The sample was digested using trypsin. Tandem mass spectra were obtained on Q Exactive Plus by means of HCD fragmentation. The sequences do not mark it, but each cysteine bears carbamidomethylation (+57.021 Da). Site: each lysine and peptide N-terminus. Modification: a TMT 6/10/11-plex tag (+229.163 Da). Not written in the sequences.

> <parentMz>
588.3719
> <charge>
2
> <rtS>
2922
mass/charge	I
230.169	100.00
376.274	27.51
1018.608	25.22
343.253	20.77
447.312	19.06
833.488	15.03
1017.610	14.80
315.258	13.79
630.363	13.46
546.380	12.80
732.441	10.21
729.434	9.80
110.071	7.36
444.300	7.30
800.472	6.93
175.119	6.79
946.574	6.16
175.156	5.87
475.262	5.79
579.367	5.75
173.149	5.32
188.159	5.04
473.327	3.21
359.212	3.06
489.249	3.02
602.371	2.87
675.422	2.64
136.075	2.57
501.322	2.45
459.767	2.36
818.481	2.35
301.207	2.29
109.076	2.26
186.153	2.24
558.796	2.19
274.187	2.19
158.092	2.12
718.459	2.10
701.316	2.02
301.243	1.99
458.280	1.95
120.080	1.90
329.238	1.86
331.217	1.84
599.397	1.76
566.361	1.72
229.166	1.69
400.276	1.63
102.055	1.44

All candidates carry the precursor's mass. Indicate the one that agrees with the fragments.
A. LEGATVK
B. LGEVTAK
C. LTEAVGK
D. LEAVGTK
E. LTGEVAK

E
Matching b and y ions: 4 for A, 7 for B, 6 for C, 4 for D and 12 for E.

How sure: secure
Peak assignments: imm E 102.055 | intact tag 230.169 | a1 315.258 | b1 343.253 | y1 376.274 | b2 444.300 | y2 447.312 | a3 473.327 | b3 501.322 | y3 546.380 | p-H2O++ 579.367 | a4 602.371 | b4 630.363 | y4 675.422 | b5 729.434 | y5 732.441 | b6 800.472 | y6 833.488